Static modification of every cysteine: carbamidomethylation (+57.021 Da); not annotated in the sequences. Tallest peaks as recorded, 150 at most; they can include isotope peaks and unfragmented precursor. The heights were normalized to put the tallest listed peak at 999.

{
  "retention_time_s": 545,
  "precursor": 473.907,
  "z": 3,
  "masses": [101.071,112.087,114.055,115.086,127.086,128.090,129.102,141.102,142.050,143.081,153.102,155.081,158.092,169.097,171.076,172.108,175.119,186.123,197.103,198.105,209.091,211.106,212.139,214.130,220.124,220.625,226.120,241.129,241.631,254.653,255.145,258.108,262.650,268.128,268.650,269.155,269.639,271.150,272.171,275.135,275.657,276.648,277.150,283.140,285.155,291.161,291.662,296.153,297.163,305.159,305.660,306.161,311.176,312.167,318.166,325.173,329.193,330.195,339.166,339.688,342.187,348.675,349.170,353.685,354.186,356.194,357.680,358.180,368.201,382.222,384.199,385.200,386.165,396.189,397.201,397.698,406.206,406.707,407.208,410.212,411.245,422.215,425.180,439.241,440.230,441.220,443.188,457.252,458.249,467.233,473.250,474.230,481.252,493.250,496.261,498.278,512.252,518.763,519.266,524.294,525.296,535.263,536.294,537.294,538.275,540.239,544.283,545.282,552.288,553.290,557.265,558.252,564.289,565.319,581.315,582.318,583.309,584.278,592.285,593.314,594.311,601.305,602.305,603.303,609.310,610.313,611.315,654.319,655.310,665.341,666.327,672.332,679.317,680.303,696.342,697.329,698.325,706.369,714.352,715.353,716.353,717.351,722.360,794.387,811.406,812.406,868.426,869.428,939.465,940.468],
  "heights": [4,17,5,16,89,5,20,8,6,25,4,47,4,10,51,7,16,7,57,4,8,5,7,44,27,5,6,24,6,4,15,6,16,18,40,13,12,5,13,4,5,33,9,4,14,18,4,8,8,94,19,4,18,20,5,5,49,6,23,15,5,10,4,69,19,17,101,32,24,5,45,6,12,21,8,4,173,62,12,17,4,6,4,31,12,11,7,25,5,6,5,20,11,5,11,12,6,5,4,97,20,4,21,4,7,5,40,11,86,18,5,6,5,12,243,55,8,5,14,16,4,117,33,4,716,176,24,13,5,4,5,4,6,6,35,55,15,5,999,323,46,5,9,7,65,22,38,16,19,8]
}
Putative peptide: (+42.01)-QPASAKWYDRR, likely
Peak labels: y4 at 609.310; y4 isotope at 610.313; b7++ at 406.206; y4++ at 305.159; b7 at 811.406; b7++ isotope at 406.707; b1 at 171.076; a1 at 143.081; y4 2nd isotope at 611.315; b3 at 339.166; b7 isotope at 812.406; y4++ isotope at 305.660; b2 at 268.128; immonium R-NH3 at 112.087; y1 at 175.119; y4-NH3 at 592.285; b7++ 2nd isotope at 407.208; b7-H2O++ at 397.201; y4-H2O++ at 296.153; b7-NH3 at 794.387; int. SAKW at 473.250; y1-NH3 at 158.092; immonium Q at 101.071; y4++ 2nd isotope at 306.161

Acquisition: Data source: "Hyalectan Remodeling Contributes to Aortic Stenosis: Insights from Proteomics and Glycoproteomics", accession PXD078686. Source species: Homo sapiens. Sample details: material: aortic valve leaflet; extract: 4 M guanidine hydrochloride extract (core matrisome), deglycosylated. Digested with trypsin. The measurements used Q Exactive HF as the mass spectrometer and HCD for fragmentation.